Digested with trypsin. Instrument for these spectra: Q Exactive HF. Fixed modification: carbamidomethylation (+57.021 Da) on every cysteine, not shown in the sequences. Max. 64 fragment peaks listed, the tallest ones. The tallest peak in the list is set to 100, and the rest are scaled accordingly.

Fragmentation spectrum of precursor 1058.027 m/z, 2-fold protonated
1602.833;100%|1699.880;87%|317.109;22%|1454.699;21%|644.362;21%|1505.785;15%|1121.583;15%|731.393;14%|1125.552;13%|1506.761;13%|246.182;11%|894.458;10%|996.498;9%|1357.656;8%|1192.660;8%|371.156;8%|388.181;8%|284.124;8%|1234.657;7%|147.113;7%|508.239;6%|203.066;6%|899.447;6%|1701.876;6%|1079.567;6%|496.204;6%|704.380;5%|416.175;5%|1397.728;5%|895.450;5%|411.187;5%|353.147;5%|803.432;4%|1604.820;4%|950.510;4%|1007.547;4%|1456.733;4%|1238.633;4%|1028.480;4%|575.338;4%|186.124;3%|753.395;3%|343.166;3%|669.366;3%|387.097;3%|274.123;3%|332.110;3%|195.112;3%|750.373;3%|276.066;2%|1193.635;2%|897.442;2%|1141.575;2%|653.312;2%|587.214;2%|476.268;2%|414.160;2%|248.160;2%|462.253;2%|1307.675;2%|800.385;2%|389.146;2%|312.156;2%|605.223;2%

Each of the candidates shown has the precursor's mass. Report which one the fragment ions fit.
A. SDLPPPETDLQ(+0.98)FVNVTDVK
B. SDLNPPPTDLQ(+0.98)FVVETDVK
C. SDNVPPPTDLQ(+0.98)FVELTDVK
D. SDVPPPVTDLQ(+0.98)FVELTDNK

C, SDNVPPPTDLQ(+0.98)FVELTDVK. Compare the matched b and y ions: 4 for A, 4 for B, 16 for C and 2 for D.

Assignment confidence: 99%
Fragment annotation: 147.113 [y1]; 195.112 [PP internal]; 203.066 [b2]; 246.182 [y2]; 317.109 [b3]; 388.181 [a4]; 411.187 [PPTD internal]; 416.175 [b4]; 462.253 [y4]; 496.204 [b5-17]; 508.239 [PPPTD internal]; 575.338 [y5]; 653.312 [PPTDLQ(+0.98) internal]; 704.380 [y6]; 753.395 [y13^2]; 950.510 [y8]; 1079.567 [y9]; 1192.660 [y10]; 1307.675 [y11]; 1505.785 [y13]; 1602.833 [y14]; 1699.880 [y15]